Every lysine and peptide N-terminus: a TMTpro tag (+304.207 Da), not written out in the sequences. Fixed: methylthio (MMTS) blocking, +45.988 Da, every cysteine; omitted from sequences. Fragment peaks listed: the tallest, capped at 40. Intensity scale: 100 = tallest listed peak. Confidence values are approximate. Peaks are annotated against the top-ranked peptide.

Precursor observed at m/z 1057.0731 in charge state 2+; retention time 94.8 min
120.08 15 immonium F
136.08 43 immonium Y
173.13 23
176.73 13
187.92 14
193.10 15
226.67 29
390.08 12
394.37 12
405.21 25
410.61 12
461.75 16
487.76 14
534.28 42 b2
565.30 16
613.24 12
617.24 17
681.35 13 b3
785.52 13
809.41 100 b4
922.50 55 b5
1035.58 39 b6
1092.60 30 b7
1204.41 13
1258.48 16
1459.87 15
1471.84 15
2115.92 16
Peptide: NDFQLIGIQDGYLSLL (0.90)
Modified residues: only the fixed ones; Formula: C91[13C]7H154N20[15N]2O29; Monoisotopic mass: 2112.1428 Da; Bonds covered: 6 of 15; Neutral mass: 2112.132 Da

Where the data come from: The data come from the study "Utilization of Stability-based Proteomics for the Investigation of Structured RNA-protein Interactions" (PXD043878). The specimen is from Homo sapiens. Experimental condition: strain: LNCaP; material: nuclear lysate. Protein cleavage by trypsin. MS2 spectra: HCD, acquired on Orbitrap Exploris 480.